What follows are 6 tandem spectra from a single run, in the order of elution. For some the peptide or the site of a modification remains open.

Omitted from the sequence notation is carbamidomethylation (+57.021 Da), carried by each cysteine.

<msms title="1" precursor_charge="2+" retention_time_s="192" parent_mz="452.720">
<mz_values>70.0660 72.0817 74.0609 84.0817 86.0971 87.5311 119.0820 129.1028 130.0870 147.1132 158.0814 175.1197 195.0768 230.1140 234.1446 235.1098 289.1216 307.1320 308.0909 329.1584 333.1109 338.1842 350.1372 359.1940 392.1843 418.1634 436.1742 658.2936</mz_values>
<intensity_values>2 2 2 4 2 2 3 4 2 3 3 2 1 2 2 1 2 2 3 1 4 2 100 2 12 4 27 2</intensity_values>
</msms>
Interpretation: TQQTSPDK (confidence 90%)
Calculated mass: 903.4298 Da
Share of listed intensity explained: 12%
Backbone bonds with an ion: 3 of 7
Protein match: N-alpha-acetyltransferase 15, NatA auxiliary subunit (NAA15, Q9BXJ9)
Order not shown by the fragments: T1-Q2, Q3-S5, P6-D7
Assignments: 147.1132 is y1+; 359.1940 is y3+; 230.1140 is b2+; 129.1028 is y1-H2O+; 130.0870 is y1-NH3+; 658.2936 is y6-NH3+; 329.1584 is y6-H2O++; 74.0609 is a1+; 70.0660 is imm P; 84.0817 is imm K-NH3

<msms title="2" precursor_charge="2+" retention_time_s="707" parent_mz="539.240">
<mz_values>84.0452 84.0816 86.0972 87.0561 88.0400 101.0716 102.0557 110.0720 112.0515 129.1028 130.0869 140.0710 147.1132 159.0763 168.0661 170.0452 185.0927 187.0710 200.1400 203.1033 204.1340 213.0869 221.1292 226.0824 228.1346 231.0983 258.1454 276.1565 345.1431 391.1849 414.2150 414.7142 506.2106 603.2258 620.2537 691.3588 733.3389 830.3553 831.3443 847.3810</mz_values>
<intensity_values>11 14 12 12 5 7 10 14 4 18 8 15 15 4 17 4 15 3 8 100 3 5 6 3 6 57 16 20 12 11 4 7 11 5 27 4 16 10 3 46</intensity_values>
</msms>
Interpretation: TENLNDDEK (confidence 99%)
Calculated mass: 1076.4622 Da
Share of listed intensity explained: 80%
Backbone bonds with an ion: 7 of 8
Protein match: Plastin-2 (LCP1, P13796)
Order not shown by the fragments: T1-E2
Assignments: 147.1132 is y1+; 276.1565 is y2+; 391.1849 is y3+; 506.2106 is y4+; 620.2537 is y5+; 733.3389 is y6+; 847.3810 is y7+; 231.0983 is b2+; 345.1431 is b3+; 129.1028 is y1-H2O+; 130.0869 is y1-NH3+; 258.1454 is y2-H2O+; 603.2258 is y5-NH3+; 830.3553 is y7-NH3+; 213.0869 is b2-H2O+; 203.1033 is a2+; 200.1400 is internal-NL-CO; 228.1346 is internal-NL; 84.0452 is imm E-H2O; 84.0816 is imm K-NH3; 86.0972 is imm L/I; 87.0561 is imm N; 88.0400 is imm D; 102.0557 is imm E

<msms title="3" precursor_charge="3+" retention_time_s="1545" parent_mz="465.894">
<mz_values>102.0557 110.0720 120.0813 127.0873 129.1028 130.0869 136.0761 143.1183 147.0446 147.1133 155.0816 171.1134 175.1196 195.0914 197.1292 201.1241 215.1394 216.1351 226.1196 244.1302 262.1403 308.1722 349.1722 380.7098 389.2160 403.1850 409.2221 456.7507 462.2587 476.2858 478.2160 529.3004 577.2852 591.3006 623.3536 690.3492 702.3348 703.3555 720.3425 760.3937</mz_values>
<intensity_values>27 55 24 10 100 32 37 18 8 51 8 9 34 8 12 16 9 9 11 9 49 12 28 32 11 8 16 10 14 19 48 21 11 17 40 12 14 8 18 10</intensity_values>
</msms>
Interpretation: SKAELM[Oxidation]EISEDK (confidence 99%)
Calculated mass: 1394.6599 Da
Share of listed intensity explained: 45%
Backbone bonds with an ion: 7 of 11
Protein match: Lupus La protein (SSB, P05455)
Order not shown by the fragments: S1-K2, A3-L5, S9-E10
Assignments: 147.1133 is y1+; 262.1403 is y2+; 478.2160 is y4+; 591.3006 is y5+; 720.3425 is y6+; 216.1351 is b2+; 529.3004 is b5+; 129.1028 is y1-H2O+; 130.0869 is y1-NH3+; 244.1302 is y2-H2O+; 702.3348 is y6-H2O+; 102.0557 is imm E

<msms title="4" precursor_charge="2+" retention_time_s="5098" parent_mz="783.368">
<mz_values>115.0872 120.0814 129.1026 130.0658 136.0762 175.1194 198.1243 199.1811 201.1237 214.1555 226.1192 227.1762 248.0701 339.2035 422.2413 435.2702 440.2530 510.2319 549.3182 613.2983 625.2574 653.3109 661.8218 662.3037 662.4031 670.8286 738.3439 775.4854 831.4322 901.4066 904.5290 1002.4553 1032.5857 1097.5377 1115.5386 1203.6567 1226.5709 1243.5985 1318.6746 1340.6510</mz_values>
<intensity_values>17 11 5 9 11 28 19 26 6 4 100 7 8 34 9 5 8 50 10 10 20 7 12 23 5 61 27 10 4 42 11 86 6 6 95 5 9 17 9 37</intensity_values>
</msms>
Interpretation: SCDGNQELLNFLR (confidence 90%)
Calculated mass: 1564.7304 Da
Share of listed intensity explained: 12%
Backbone bonds with an ion: 9 of 12
Protein match: Tyrosine-protein kinase BAZ1B (BAZ1B, Q9UIG0)
Order not shown by the fragments: S1-C2, G4-N5, F11-L12
Assignments: 175.1194 is y1+; 435.2702 is y3+; 549.3182 is y4+; 662.4031 is y5+; 775.4854 is y6+; 904.5290 is y7+; 1032.5857 is y8+; 1203.6567 is y10+; 1318.6746 is y11+; 248.0701 is b2+; 120.0814 is imm F

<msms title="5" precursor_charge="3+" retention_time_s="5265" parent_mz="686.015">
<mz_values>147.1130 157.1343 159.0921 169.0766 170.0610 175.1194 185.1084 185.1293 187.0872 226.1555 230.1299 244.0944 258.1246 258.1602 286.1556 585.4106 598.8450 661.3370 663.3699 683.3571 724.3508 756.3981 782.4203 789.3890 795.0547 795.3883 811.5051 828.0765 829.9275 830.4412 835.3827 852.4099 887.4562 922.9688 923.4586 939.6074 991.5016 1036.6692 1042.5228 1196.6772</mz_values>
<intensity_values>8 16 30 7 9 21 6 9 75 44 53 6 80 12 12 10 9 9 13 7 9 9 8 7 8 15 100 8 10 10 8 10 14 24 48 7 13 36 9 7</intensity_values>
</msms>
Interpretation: AIQDYLSTQLAQDSEFVK (confidence 90%)
Calculated mass: 2055.0161 Da
Share of listed intensity explained: 14%
Backbone bonds with an ion: 5 of 17
Protein match: Phosphatidylinositol 3,4,5-trisphosphate 5-phosphatase 1 (INPP5D, Q92835)
Order not shown by the fragments: A1-I2, Q3-L10, D13-V17
Assignments: 147.1130 is y1+; 724.3508 is y6+; 852.4099 is y7+; 923.4586 is y8+; 185.1293 is b2+; 835.3827 is y7-NH3+; 157.1343 is a2+

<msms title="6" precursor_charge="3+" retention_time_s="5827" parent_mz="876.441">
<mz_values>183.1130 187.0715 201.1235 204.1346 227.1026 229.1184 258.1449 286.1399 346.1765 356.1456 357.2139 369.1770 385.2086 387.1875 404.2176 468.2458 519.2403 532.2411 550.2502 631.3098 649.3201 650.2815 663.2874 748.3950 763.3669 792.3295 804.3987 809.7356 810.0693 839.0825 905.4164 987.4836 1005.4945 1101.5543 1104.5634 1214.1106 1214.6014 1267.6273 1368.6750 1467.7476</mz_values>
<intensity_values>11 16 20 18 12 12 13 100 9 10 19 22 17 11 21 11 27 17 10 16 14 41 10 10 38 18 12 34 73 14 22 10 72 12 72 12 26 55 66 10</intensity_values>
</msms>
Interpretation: LSPEELLLRWANYHLENAGCNK (confidence 60%)
Assignments: 663.2874 is y6+; 792.3295 is y7+; 905.4164 is y8+; 1214.1106 is y20++; 809.7356 is y20+++; 201.1235 is b2+; 183.1130 is b2-H2O+; 810.0693 is y20+++ isotope
Probably co-isolated: VGEVTYVELLMDAEGK, charge 2, m/z 876.94; its peaks: 204.1346 is y2+; 286.1399 is b3+; 385.2086 is b4+; 404.2176 is y4+; 519.2403 is y5+; 649.3201 is b6+; 650.2815 is y6+; 763.3669 is y7+; 1005.4945 is y9+; 1104.5634 is y10+; 1267.6273 is y11+; 1368.6750 is y12+; 1467.7476 is y13+

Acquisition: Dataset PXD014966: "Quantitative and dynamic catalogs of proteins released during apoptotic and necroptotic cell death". The sample is from Homo sapiens. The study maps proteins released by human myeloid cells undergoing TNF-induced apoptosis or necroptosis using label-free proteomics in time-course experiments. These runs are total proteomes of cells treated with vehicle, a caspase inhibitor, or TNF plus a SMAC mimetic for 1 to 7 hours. Conditions of this sample: time: 1 h; method: label-free. The proteins underwent trypsin digestion. MS2 fragmentation method: HCD.